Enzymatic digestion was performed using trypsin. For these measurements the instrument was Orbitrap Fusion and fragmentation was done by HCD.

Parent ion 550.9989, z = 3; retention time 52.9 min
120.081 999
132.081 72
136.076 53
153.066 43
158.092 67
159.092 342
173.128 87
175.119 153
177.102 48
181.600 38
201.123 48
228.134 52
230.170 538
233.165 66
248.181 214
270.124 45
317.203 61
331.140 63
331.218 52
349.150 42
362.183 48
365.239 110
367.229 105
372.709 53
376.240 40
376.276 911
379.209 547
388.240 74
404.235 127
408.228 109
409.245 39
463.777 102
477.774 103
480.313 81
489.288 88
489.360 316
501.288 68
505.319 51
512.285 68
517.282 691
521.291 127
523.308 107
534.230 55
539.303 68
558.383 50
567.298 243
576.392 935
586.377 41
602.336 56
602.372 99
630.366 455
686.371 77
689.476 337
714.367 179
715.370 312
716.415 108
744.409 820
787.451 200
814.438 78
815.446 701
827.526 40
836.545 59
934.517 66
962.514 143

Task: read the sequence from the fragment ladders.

The 3+ precursor ion, m/z 550.9989, has neutral mass 1649.975 Da.

y ladder from the C-terminus, baseline water + proton = 19.018:
y1 376.276: +357.258 = K(+229.16)
y2 489.360: +113.084 = L/I
y3 576.392: +87.032 = S
y4 689.476: +113.084 = L/I
y5 836.545: +147.069 = F
Subtracting the last y ion from MH+: 814.44 = a gap that this step does not resolve

b series, read from the N-terminus, starting from a proton (1.007):
b1 331.218: +330.211 = T with the terminal +229.16
b2 388.240: +57.022 = G
b3 517.282: +129.042 = E
b4 630.366: +113.084 = L/I
b5 744.409: +114.043 = N
b6 815.446: +71.037 = A
b7 962.514: +147.068 = F

For the matched peptide, (tmt)-TGELNAFLSLK(tmt), the calculated mass is 1649.976 Da. Caveat: nothing in these steps tells L from I.

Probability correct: 99%
Marked peaks:
* 376.276 = y1 +K(tmt)
* 489.360 = y2 +L
* 576.392 = y3 +S
* 689.476 = y4 +L
* 836.545 = y5 +F
* 331.218 = b1 +(tmt)-T
* 388.240 = b2 +G
* 517.282 = b3 +E
* 630.366 = b4 +L
* 744.409 = b5 +N
* 815.446 = b6 +A
* 962.514 = b7 +F
* 558.383 = y3-H2O
* 489.288 = a3
* 602.372 = a4
* 716.415 = a5
* 787.451 = a6
* 934.517 = a7
* 173.128 = int. LS-CO
* 201.123 = int. LS
* 228.134 = int. LN
* 120.081 = immonium F
* 230.170 = cleaved tag